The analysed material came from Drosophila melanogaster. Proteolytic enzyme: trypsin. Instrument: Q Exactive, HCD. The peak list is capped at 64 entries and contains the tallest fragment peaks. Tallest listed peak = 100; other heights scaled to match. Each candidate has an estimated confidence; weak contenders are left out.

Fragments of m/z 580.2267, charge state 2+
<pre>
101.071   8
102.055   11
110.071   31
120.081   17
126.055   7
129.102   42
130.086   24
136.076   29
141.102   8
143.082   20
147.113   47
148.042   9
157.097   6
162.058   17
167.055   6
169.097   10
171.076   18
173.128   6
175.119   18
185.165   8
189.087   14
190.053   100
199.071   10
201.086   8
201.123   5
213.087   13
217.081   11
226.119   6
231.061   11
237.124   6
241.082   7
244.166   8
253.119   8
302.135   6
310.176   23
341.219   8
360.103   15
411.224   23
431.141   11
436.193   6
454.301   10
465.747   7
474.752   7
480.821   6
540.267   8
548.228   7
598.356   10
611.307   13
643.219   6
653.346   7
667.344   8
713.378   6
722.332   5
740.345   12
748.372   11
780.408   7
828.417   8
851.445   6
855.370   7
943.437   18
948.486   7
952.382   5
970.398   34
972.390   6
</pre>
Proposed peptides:
#1 [Acetyl]-M[Oxidation]DDEAETYK - high, 99%
Modifications: acetylation on the N-terminus and oxidation on M1 | Calculated mass: 1158.4387 Da | Cleavages seen: 8 of 8 | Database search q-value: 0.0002 | Source protein: DNA-directed RNA polymerases I, II, and III subunit RPABC1 (Polr2E, Q7JZF5) | Organism: Drosophila melanogaster | Residues the ladder does not order: none
Assigned peaks:
  102.055 immonium E
  129.102 y1-18
  130.086 y1-17
  136.076 immonium Y
  147.113 y1
  162.058 a1
  190.053 b1
  201.086 int EA
  231.061 int DD
  241.082 b2-64
  302.135 int AET
  310.176 y2
  360.103 int DDE
  411.224 y3
  431.141 int DDEA
  540.267 y4
  548.228 precursor-64^2+
  611.307 y5
  722.332 y6-18
  740.345 y6
  855.370 y7
  952.382 y8-18
  970.398 y8